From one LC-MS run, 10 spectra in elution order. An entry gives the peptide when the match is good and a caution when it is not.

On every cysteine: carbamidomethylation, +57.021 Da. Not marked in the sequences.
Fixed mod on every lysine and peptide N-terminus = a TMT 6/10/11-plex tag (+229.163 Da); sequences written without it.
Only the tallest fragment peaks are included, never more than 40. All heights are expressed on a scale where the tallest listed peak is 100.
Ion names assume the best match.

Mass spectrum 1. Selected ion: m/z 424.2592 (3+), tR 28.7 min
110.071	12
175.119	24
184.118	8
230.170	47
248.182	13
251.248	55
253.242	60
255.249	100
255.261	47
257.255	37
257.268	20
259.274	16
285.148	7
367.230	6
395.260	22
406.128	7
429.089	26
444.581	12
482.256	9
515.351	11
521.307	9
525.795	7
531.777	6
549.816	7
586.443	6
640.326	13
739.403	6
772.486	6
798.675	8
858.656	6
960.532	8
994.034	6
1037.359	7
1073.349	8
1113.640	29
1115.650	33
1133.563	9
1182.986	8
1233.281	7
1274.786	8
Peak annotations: 110.071 = imm. H | 175.119 = y1 | 184.118 = b1++ | 230.170 = tag ion | 285.148 = b3++ | 367.230 = b1 | 395.260 = y5++ | 482.256 = b2 | 515.351 = y2-NH3 | 640.326 = b4 | 772.486 = y5-NH3
Best hit: HDSAVKR (fairly confident, 90%)
Chemical formula: C49[13C]8H97N15[15N]2O15
Intensity explained: 22%
Bond coverage: 5 of 6
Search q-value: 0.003
Stretches of unproven order: V5-K6

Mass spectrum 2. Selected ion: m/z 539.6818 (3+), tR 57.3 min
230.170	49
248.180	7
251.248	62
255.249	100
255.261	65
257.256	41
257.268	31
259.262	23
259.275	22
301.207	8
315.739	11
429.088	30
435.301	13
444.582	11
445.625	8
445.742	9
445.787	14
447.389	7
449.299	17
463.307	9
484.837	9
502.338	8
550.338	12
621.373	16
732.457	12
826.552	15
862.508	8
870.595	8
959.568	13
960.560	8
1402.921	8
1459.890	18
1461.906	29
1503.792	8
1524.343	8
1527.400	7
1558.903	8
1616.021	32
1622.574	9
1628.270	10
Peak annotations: none
Best hit: not identified

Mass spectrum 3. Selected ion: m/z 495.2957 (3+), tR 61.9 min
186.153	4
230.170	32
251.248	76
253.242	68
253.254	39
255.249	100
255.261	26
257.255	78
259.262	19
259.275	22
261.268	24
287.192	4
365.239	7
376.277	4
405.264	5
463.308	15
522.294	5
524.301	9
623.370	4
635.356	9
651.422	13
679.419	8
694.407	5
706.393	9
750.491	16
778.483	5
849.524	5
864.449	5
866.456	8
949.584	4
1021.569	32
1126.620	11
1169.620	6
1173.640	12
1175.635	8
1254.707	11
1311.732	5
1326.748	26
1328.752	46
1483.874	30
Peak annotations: 230.170 = tag ion | 287.192 = b1 | 376.277 = y1 | 463.308 = y2 | 1021.569 = b8
Best hit: GAYLRGSSSK (tentative, 45%); else anything else (tentative, 55%)

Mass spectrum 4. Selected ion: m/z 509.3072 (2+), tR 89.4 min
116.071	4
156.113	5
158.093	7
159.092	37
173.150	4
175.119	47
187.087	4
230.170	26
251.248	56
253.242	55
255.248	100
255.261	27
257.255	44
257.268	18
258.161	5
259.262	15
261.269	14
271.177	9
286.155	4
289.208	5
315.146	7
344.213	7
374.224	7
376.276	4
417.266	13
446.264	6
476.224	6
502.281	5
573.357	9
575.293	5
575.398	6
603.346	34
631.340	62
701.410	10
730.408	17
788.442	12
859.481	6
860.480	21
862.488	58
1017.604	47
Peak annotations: 158.093 = y1-NH3 | 159.092 = imm. W | 175.119 = y1 | 230.170 = tag ion | 271.177 = y2-NH3 | 289.208 = a1 | 315.146 = int. GAW | 374.224 = b2 | 417.266 = a3 | 573.357 = y4 | 603.346 = a4 | 631.340 = b4 | 701.410 = y6 | 730.408 = b5 | 1017.604 = prec
Best hit: SGAWVIR (fairly confident, 90%)
Chemical formula: C44[13C]4H77N12[15N]O11
Intensity explained: 41%
Bond coverage: 6 of 6
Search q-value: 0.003
Stretches of unproven order: none

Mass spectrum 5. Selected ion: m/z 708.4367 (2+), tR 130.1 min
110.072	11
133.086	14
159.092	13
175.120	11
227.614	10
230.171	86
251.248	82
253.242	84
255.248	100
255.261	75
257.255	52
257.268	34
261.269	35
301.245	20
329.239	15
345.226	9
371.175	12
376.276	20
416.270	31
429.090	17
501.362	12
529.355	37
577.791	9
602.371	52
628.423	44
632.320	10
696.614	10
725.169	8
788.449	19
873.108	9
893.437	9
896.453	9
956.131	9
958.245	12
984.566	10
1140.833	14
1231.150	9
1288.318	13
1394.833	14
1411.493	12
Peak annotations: 159.092 = imm. W | 230.171 = tag ion | 301.245 = a1 | 329.239 = b1 | 376.276 = y1 | 416.270 = b2 | 501.362 = a3 | 529.355 = b3 | 602.371 = y3 | 628.423 = b4 | 788.449 = y4
Best hit: VSIVWPEK (fairly confident, 85%); else anything else (doubtful, 15%)
Chemical formula: C62[13C]8H112N12[15N]2O16
Intensity explained: 33%
Bond coverage: 6 of 7
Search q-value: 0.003
Stretches of unproven order: P6-E7

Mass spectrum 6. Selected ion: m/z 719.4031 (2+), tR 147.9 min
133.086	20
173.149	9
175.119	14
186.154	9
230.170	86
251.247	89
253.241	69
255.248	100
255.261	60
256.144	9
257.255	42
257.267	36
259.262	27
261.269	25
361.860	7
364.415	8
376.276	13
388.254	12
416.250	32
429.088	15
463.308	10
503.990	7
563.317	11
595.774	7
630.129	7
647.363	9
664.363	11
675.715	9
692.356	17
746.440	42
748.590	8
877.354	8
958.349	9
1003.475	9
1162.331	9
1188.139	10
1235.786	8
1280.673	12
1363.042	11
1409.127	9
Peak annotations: 230.170 = tag ion | 376.276 = y1 | 388.254 = a1 | 416.250 = b1 | 463.308 = y2 | 563.317 = b2 | 664.363 = a3 | 692.356 = b3 | 746.440 = y4
Best hit: WFEPWSK (leaning, 80%); else anything else (doubtful, 20%)

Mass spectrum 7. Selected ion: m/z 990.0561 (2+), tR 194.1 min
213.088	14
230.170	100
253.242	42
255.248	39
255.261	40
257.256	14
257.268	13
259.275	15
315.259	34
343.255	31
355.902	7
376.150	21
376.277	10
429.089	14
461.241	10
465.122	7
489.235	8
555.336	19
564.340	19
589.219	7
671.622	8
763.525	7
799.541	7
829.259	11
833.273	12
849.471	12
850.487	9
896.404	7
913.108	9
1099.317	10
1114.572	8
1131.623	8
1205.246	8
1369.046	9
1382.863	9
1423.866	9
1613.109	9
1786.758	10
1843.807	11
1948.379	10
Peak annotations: 230.170 = tag ion | 315.259 = a1 | 343.255 = b1 | 376.150 = int. PDY | 376.277 = y1 | 489.235 = int. PDYL | 555.336 = b3 | 564.340 = y3 | 849.471 = y6
Best hit: IPDYLWLGLDGMK (tentative, 55%); else anything else (tentative, 45%)

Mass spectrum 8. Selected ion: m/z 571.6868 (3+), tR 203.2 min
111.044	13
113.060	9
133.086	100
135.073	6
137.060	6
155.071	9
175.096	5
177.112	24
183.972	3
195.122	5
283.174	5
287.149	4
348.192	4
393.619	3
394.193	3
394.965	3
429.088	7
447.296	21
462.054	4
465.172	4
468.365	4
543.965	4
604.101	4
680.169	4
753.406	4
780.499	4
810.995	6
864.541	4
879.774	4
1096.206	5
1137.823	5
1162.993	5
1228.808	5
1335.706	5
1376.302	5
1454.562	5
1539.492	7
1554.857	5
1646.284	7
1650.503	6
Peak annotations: none
Best hit: no peptide assigned

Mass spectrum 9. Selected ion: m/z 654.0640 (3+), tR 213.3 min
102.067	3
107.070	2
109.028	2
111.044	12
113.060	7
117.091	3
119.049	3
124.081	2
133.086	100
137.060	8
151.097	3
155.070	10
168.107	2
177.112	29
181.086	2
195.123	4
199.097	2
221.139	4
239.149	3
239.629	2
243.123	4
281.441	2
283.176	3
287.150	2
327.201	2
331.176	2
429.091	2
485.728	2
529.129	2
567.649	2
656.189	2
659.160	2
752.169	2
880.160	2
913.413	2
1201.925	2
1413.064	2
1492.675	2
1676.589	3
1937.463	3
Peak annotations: none
Best hit: no reliable match

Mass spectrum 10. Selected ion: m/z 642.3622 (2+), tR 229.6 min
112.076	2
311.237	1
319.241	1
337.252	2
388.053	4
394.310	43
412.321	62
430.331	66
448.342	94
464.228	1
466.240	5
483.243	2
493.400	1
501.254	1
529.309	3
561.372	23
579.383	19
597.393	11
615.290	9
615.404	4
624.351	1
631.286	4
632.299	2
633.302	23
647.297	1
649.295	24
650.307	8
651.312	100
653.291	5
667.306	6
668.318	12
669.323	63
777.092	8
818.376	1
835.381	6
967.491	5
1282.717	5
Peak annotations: none
Best hit: no confident match

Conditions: The sample was prepared from Cyprinodon variegatus. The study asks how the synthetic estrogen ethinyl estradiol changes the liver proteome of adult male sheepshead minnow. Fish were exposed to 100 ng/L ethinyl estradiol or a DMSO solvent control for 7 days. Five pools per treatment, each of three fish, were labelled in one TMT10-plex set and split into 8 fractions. The sample: run type: fraction series; material: liver; sex: male; TMT mix: 5 ethinyl estradiol 100 ng/L pools and 5 solvent control (DMSO) pools; time: 7 days exposure. Digestion enzyme: trypsin. Acquisition was done on LTQ Orbitrap Elite.